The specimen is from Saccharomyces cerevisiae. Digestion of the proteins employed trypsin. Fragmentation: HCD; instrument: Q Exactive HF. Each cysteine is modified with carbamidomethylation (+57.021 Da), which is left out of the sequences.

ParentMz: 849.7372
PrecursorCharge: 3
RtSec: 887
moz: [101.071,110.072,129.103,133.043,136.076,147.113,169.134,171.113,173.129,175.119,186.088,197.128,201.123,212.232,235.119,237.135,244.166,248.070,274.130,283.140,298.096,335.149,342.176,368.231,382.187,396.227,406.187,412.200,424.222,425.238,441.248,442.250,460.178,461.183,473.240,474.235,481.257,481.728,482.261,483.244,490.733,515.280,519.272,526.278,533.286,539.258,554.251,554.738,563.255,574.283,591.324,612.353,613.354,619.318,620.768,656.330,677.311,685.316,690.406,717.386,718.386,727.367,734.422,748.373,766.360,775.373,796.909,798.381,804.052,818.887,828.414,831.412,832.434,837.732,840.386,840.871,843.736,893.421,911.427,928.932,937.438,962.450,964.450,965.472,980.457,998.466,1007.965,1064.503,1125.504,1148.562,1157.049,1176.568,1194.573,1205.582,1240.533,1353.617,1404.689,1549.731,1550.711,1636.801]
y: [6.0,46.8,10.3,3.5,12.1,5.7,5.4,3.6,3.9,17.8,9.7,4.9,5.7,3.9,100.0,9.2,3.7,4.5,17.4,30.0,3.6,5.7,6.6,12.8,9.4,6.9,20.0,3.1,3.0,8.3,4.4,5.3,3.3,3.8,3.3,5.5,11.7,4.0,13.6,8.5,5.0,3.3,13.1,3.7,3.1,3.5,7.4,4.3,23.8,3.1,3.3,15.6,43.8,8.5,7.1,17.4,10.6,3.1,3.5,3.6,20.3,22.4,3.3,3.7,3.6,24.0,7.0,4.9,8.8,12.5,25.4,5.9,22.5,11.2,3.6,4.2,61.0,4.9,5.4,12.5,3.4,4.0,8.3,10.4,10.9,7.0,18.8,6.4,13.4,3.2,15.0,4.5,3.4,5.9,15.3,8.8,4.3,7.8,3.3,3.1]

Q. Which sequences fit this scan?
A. HPGQISAGYSPVLDCHTAHIACR (prob. 0.99)

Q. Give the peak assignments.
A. {"immonium Q": 101.071, "immonium H": 110.072, "immonium C(cam)": 133.043, "immonium Y": 136.076, "PV-CO internal": 169.134, "IS-CO internal": 173.129, "y1": 175.119, "GQ internal": 186.088, "PV internal": 197.128, "IS internal": 201.123, "b2": 235.119, "b3-H2O": 274.130, "PGQ internal": 283.140, "CH internal": 298.096, "y2": 335.149, "PGQI internal": 396.227, "y3": 406.187, "PVLD internal": 425.238, "y8-H2O++": 474.235, "y8++": 483.244, "b10-H2O++": 490.733, "y4": 519.272, "b5": 533.286, "b11-H2O++": 539.258, "y9-H2O++": 554.251, "y9-NH3++": 554.738, "y9++": 563.255, "y10++": 620.768, "y5": 656.330, "y11++": 677.311, "y6": 727.367, "b8": 748.373, "y13-H2O++": 766.360, "y13++": 775.373, "y22+++": 804.052, "y14++": 818.887, "y7": 828.414, "p-H2O+++": 843.736, "b9-H2O": 893.421, "y16++": 928.932, "b18-H2O++": 937.438, "y17++": 964.450, "y8": 965.472, "b10-H2O": 980.457, "b10": 998.466, "y18++": 1007.965, "y19++": 1064.503, "y9": 1125.504, "y21++": 1157.049, "y22++": 1205.582, "y10": 1240.533, "y11": 1353.617, "b14-H2O": 1404.689, "y13": 1549.731}